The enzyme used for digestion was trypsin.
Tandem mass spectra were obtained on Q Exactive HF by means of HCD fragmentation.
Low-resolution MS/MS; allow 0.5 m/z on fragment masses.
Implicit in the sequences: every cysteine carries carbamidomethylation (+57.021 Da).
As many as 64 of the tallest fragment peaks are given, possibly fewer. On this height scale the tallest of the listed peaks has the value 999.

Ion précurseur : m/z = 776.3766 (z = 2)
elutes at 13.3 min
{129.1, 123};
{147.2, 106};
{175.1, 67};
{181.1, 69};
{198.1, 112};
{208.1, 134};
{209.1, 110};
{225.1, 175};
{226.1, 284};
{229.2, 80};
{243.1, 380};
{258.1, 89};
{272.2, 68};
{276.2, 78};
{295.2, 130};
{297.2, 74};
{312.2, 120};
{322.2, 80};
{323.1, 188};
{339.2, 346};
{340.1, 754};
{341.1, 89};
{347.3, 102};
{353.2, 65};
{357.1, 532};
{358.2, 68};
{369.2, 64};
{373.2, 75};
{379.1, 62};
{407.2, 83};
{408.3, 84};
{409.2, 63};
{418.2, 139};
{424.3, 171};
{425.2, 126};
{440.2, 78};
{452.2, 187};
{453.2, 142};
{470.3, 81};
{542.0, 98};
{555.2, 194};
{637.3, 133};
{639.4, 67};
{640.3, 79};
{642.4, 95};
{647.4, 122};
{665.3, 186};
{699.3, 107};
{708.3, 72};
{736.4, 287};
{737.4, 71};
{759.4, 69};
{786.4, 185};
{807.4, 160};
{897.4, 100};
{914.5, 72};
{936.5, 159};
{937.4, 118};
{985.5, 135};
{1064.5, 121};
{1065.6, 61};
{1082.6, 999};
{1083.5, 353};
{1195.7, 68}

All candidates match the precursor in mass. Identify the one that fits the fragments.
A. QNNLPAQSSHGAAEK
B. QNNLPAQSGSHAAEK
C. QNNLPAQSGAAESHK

B
Tally of matched b and y ions: 14 for A, 16 for B and 12 for C.

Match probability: 99%
Explained peaks: {"147.2": "y1 +K", "276.2": "y2 +E", "347.3": "y3 +A", "418.2": "y4 +A", "555.2": "y5 +H", "642.4": "y6 +S", "699.3": "y7 +G", "786.4": "y8 +S", "914.5": "y9 +Q", "985.5": "y10 +A", "1082.6": "y11 +P", "542.0": "y11²⁺", "1195.7": "y12 +L", "243.1": "b2 +QN", "357.1": "b3 +N", "470.3": "b4 +L", "129.1": "y1-H2O", "258.1": "y2-H2O", "897.4": "y9-NH3", "1064.5": "y11-H2O", "225.1": "b2-H2O", "226.1": "b2-NH3", "339.2": "b3-H2O", "340.1": "b3-NH3", "452.2": "b4-H2O", "358.2": "b3 M+1", "1083.5": "y11 M+1"}